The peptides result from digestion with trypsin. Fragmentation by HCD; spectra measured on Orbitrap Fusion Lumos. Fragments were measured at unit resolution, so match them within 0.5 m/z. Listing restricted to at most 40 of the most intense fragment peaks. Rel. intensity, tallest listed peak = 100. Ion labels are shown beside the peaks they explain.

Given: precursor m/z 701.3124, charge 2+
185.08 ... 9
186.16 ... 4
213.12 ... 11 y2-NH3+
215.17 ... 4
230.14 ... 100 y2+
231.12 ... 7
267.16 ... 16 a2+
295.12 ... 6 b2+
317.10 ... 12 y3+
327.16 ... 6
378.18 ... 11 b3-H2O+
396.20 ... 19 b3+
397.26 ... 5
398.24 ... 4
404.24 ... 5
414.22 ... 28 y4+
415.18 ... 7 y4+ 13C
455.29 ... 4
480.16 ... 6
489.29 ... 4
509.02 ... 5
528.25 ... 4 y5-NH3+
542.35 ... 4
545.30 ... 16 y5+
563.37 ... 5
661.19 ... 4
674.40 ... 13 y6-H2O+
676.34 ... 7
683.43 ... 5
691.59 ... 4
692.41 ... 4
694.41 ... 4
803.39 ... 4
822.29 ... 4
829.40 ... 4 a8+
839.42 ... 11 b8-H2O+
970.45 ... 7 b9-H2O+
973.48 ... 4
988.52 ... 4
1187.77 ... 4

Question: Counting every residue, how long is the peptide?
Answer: The peptide is 13 residues long.

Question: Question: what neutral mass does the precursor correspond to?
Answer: A neutral mass of 1400.610 Da follows from (m/z − 1.00728) × 2.

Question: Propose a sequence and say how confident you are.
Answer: MYTLGSGFMPSPN (prob. 99%)

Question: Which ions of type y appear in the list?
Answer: y2, y3, y4 and y5.